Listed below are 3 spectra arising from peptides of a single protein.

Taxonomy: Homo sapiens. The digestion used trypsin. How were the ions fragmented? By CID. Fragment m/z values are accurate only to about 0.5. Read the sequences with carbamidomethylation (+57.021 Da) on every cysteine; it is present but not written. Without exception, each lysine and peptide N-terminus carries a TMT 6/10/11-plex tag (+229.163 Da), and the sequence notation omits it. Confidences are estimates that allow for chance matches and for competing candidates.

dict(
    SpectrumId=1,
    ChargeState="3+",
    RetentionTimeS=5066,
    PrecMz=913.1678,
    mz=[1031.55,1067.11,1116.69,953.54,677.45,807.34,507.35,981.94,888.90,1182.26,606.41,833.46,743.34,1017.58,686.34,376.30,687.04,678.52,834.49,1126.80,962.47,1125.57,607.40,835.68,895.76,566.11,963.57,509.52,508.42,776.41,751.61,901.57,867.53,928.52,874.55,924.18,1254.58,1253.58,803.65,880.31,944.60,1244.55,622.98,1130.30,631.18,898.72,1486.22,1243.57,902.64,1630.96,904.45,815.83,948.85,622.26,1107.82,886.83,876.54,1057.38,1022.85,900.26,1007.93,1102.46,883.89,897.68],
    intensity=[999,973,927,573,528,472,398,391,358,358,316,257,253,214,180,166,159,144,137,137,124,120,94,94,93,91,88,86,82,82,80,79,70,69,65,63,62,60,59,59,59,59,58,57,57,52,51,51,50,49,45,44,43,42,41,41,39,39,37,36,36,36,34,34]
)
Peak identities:
376.30,y1
507.35,y2
606.41,y3
677.45,y4
776.41,y5
833.46,y6
962.47,y7
1125.57,y8
1253.58,y9
1017.58,b6
509.52,b6++
566.11,b7++
1243.57,b8
686.34,b9++
743.34,b10++
807.34,b11++
888.90,b12++
981.94,b14++
874.55,a5
508.42,y2 13C
607.40,y3 13C
678.52,y4 13C
834.49,y6 13C
963.57,y7 13C
Candidate sequences:
1. MLHYQDLLQLQYEGVAVMK	99%

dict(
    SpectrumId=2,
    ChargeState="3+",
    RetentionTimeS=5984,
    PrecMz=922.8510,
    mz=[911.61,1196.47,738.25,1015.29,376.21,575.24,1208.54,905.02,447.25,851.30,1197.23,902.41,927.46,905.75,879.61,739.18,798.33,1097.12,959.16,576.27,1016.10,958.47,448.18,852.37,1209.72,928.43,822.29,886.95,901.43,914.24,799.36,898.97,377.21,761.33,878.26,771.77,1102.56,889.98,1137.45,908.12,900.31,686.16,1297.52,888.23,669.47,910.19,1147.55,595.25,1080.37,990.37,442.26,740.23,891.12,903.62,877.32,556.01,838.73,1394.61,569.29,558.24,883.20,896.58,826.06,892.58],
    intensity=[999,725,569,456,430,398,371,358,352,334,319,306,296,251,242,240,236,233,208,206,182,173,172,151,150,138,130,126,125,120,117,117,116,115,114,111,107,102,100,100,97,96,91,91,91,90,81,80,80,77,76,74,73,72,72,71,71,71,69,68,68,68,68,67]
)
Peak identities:
376.21,y1
447.25,y2
575.24,y3
738.25,y4
851.30,y5
442.26,b2
556.01,b3
669.47,b4
798.33,b5
927.46,b6
1137.45,b8
569.29,b8++
1208.54,b9
902.41,b14++
958.47,b15++
1015.29,b16++
1196.47,b19++
558.24,y3-NH3
911.61,y14-H2O++
377.21,y1 13C
739.18,y4 13C
799.36,b5 13C
852.37,y5 13C
928.43,b6 13C
1209.72,b9 13C
Candidate sequences:
1. LVNLEEPLASTYQDILYQAK	99%

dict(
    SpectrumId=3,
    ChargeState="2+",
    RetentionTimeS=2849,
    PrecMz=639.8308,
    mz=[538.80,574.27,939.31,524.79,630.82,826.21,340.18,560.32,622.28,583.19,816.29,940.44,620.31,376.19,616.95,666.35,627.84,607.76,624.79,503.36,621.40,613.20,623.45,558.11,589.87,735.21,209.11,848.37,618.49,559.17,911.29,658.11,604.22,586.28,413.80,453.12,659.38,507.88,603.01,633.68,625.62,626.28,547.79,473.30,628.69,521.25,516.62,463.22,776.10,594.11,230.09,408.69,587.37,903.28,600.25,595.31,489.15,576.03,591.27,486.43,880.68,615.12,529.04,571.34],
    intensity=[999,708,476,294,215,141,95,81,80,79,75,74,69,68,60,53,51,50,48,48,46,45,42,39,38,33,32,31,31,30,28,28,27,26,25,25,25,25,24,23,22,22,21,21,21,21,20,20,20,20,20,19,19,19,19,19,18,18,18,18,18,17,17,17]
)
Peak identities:
340.18,y3
453.12,y4
613.20,y5
503.36,b2
666.35,b3
826.21,b4
939.31,b5
538.80,b6++
574.27,b7++
630.82,p-H2O++
940.44,b5 13C
Candidate sequences:
1. CIYCIHAL	99%

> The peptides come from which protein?
Ras GTPase-activating-like protein IQGAP1 (IQGAP1, P46940).